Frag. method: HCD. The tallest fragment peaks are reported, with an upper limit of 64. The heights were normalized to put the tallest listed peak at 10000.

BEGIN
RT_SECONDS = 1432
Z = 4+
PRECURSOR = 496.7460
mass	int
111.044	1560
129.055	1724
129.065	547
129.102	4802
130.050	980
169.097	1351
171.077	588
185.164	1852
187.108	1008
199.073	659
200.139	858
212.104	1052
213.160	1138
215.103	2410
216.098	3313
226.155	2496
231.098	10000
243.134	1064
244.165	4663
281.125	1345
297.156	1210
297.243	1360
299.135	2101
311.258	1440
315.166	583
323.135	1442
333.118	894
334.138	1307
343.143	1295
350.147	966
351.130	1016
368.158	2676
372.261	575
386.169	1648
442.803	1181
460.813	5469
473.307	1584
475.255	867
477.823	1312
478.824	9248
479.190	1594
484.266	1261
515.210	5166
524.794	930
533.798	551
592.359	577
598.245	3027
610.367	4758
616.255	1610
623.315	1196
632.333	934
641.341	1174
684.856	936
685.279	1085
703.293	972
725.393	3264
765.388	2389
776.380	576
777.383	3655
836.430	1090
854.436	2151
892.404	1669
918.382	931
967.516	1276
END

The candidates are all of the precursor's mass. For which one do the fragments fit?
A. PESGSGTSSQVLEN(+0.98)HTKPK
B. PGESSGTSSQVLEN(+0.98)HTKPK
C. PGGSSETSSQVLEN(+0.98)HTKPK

Candidate C. For the b and y ions, the match counts are 15 for A, 15 for B and 18 for C.

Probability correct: 99%
Identified fragments: 129.102 [y1-H2O], 212.104 [b3], 226.155 [y2-H2O], 244.165 [y2], 281.125 [b4-H2O], 297.156 [int. SQV-H2O], 299.135 [b4], 315.166 [int. SQV], 368.158 [b5-H2O], 372.261 [y3], 386.169 [b5], 473.307 [y4], 475.255 [y8-H2O++], 484.266 [y8++], 515.210 [b6], 524.794 [y9-H2O++], 533.798 [y9++], 592.359 [y5-H2O], 598.245 [b7-H2O], 610.367 [y5], 616.255 [b7], 632.333 [y11-H2O++], 641.341 [y11++], 684.856 [y12++], 685.279 [b8-H2O], 703.293 [b8], 725.393 [y6], 836.430 [y7-H2O], 854.436 [y7], 918.382 [b10], 967.516 [y8]